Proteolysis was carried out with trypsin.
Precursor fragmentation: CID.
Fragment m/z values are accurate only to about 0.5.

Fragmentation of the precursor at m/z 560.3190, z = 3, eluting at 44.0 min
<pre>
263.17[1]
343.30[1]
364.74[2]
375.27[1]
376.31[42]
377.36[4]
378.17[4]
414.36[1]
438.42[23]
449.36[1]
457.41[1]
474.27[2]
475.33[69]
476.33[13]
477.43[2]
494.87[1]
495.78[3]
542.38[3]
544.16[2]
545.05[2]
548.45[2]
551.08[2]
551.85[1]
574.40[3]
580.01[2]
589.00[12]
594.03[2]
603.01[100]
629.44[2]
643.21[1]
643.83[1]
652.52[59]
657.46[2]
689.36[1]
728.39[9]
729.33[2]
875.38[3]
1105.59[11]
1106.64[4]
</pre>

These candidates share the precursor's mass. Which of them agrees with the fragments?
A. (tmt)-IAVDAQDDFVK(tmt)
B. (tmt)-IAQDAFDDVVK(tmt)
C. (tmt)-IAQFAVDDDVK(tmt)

The peptide is (tmt)-IAQDAFDDVVK(tmt) (B). Matched b and y ions per candidate: 4 for A, 11 for B and 7 for C.

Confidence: almost certain
Annotation:
m/z 376.31: y1+
m/z 377.36: y1+ isotope
m/z 438.42: b6++
m/z 475.33: y2+
m/z 495.78: b7++
m/z 542.38: b3+
m/z 574.40: y3+
m/z 603.01: b9++
m/z 652.52: b10++
m/z 728.39: b5+
m/z 729.33: b5+ isotope
m/z 875.38: b6+
m/z 1105.59: b8+
m/z 1106.64: b8+ isotope